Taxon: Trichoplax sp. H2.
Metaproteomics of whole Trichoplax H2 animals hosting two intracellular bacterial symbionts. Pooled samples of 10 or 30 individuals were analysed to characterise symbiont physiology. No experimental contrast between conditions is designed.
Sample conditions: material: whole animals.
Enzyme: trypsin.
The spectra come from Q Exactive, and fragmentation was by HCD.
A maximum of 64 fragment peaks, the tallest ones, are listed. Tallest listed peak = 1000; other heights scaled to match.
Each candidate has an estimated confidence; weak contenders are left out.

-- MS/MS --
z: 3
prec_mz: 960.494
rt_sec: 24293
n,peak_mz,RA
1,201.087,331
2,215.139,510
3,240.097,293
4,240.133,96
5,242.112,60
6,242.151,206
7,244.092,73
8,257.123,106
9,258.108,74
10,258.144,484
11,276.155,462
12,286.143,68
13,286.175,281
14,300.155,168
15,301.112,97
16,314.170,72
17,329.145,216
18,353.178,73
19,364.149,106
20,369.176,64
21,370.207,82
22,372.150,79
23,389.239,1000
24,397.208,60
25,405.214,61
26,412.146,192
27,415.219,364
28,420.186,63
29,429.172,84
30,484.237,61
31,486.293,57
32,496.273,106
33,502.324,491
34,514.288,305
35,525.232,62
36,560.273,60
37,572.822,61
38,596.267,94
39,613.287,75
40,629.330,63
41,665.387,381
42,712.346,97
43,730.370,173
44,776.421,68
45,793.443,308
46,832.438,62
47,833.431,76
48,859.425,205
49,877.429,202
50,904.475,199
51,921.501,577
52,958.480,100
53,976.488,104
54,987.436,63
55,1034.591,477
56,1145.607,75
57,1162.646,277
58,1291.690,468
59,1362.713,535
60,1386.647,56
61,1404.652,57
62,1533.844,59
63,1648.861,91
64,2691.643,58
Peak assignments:
276.155 → y(2)
389.239 → y(3)
502.324 → y(4)
665.387 → y(5)
793.443 → y(6)
921.501 → y(7)
1034.591 → y(8)
1162.646 → y(9)
1291.690 → y(10)
1362.713 → y(11)
215.139 → b(2)
286.175 → b(3)
415.219 → b(4)
514.288 → b(5)
730.370 → b(7)
877.429 → b(8)
976.488 → b(9)
1404.652 → b(13)
258.144 → y(2)-H2O
776.421 → y(6)-NH3
904.475 → y(7)-NH3
1145.607 → y(9)-NH3
572.822 → y(9)-H2O^2
397.208 → b(4)-H2O
496.273 → b(5)-H2O
712.346 → b(7)-H2O
859.425 → b(8)-H2O
958.480 → b(9)-H2O
1386.647 → b(13)-H2O
486.293 → a(5)
201.087 → internal-AE
240.097 → internal-EQ-H2O
242.151 → internal-QI
244.092 → internal-QD
257.123 → internal-QQ
258.108 → internal-EQ
300.155 → internal-AEV
301.112 → internal-QDG
314.170 → internal-LAE
329.145 → internal-AEQ
364.149 → internal-SEF
370.207 → internal-QIQ
372.150 → internal-QQD
405.214 → internal-QYI
420.186 → internal-QQY
429.172 → internal-QQDG
Proposed peptides:
1. TLAEVSEFVQQDGLAEQIQQYILEK, probability 99%
Modified residues: none | Molecular formula: C128H203N31O44 | Calculated monoisotopic mass: 2878.4600 Da | Bonds covered: 18 of 24 | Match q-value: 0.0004 | Measured neutral mass: 2878.460 Da